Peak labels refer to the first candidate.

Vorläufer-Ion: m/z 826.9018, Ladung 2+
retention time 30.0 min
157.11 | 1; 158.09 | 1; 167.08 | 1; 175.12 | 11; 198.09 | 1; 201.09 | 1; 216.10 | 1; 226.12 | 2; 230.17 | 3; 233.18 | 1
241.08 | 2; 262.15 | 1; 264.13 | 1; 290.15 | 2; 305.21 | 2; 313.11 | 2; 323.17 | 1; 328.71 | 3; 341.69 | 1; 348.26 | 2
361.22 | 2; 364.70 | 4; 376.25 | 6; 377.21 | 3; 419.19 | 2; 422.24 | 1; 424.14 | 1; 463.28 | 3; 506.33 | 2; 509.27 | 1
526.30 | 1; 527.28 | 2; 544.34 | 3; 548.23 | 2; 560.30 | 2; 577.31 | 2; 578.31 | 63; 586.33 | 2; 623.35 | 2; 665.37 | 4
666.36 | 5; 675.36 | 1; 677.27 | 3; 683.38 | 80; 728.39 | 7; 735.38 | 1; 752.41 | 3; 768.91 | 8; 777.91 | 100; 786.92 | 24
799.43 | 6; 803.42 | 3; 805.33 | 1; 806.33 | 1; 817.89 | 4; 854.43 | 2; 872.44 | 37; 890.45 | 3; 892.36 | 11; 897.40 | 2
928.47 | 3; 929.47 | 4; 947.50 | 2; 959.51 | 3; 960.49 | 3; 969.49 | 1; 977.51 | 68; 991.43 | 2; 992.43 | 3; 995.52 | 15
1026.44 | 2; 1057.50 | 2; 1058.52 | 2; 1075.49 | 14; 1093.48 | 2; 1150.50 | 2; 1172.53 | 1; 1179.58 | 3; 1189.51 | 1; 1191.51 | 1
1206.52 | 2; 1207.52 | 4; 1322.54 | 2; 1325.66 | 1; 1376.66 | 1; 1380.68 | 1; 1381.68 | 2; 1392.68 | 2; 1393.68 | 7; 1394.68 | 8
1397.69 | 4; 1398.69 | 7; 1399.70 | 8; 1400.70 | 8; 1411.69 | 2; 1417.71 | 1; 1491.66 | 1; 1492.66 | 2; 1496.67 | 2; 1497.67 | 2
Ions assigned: 157.11: y1-H2O | 158.09: y1-NH3 | 175.12: y1 | 226.12: internal PQ | 262.15: y2 | 305.21: whole tag | 323.17: internal PPQ | 348.26: a1 | 361.22: y3 | 376.25: b1 | 422.24: internal PPQV | 463.28: b2 | 509.27: internal PPQVS | 560.30: b3-H2O | 578.31: b3 | 586.33: y5 | 665.37: y6-H2O | 666.36: y6-NH3 | 675.36: b4 | 683.38: y6 | 752.41: y7-H3PO4 | 777.91: prec-H3PO4^2+ | 803.42: b5 | 817.89: prec-H2O^2+ | 872.44: b6-H3PO4 | 969.49: b7-H3PO4 | 977.51: y9-H3PO4 | 1075.49: y9 | 1179.58: y11-H3PO4
Best match: (tmtpro)-ASDPQS(ph)PPQVSR
How sure: confident
Matched intensity: 65%; Backbone bonds with an ion: 10 of 11; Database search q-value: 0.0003; From protein: Serine/threonine-protein kinase TAO1 (TAOK1, Q7L7X3); Position in protein: 416-427; Order not fixed by the main ion series: P8-Q9

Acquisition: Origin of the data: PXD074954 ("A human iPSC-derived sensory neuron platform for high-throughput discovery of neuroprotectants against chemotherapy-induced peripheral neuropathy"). Derived from Homo sapiens. The sample: run type: fraction series; extract: Fe-NTA phosphopeptide enrichment; fraction: 7. Protease used: trypsin. Instrument = Orbitrap Ascend; fragmentation = HCD.